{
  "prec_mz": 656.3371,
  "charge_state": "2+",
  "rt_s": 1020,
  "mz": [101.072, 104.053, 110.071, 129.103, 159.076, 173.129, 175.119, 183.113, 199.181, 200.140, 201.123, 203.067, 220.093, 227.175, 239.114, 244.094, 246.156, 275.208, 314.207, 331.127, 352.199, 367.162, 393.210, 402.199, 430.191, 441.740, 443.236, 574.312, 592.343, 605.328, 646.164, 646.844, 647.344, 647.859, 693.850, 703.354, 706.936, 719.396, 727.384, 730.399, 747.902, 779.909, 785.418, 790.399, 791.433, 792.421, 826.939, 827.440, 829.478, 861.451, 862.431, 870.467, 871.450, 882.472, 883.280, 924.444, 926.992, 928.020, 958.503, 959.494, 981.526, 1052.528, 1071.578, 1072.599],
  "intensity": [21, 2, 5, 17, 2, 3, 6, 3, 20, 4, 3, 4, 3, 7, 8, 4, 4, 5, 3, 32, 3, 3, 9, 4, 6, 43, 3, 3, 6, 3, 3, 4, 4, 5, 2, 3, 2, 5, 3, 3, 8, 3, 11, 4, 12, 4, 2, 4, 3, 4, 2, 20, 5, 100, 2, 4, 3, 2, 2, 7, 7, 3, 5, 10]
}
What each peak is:
175.119 y1
246.156 y2
785.418 y7
393.210 y7^2+
882.472 y8
441.740 y8^2+
981.526 y9
203.067 b2
331.127 b3
430.191 b4
402.199 a4
244.094 int DQ
101.072 Q immonium
First choice: SDQVPPEIAEAR (confidence 99%)
Monoisotopic mass: 1310.6466 Da; Share of listed intensity explained: 50%; Backbone bonds with an ion: 6 of 11; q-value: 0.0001; From protein: Ribosomal protein uS12 methylthiotransferase RimO (rimO, A0A8S0X6G2); Location: 347-358; Measured neutral mass: 1310.660 Da

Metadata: Taxonomy: Acididesulfobacillus acetoxydans. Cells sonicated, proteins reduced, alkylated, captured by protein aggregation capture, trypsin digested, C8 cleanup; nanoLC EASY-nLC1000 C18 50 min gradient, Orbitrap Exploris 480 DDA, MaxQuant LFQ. Conditions of this sample: strain: DSM 29876; material: cells; medium: anoxic basal medium with glycerol and yeast extract; time: mid-exponential phase; treatment: sulfate as electron acceptor (20 mM sulfate). Protein digestion was performed with trypsin. Instrument: Orbitrap Exploris 480, HCD.